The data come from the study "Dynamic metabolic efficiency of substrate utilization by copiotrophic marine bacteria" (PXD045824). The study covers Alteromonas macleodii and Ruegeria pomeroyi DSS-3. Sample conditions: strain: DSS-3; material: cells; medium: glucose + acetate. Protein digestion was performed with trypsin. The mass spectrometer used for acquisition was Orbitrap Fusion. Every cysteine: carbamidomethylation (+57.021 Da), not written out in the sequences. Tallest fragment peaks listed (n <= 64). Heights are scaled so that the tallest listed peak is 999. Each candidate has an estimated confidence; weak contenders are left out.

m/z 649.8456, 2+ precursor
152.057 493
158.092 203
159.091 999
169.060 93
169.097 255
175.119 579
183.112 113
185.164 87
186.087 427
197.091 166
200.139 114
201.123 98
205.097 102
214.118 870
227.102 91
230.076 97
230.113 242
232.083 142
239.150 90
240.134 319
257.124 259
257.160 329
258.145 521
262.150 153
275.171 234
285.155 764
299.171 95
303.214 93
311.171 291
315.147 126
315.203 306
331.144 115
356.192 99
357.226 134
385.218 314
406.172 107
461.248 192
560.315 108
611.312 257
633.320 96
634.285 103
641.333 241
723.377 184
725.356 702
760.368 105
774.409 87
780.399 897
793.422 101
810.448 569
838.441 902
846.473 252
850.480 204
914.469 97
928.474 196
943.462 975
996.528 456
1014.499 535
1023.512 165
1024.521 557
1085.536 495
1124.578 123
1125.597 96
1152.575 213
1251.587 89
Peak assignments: {"275.171": "y2 +QK", "461.248": "y3 +W", "914.469": "y7", "385.218": "b3 +REV", "611.312": "b5 +PE", "725.356": "b6 +N", "838.441": "b7 +L", "1024.521": "b8 +W", "1152.575": "b9 +Q", "257.160": "y2-H2O", "258.145": "y2-NH3", "1124.578": "y9-H2O", "357.226": "a3", "810.448": "a7", "996.528": "a8", "641.333": "precursor-NH3 2+", "159.091": "immonium W"}
Sequence: REVPENLWQK
ID confidence: 0.99
Mods: none
Molecular formula: C58H91N17O17
Calculated mass: 1297.6779 Da
Bonds covered: 6 of 9
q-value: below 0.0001
Protein match: Acetyl-coenzyme A carboxylase carboxyl transferase subunit beta (accD, Q5LLV4)
Protein's organism: Ruegeria pomeroyi
Observed mass: 1297.677 Da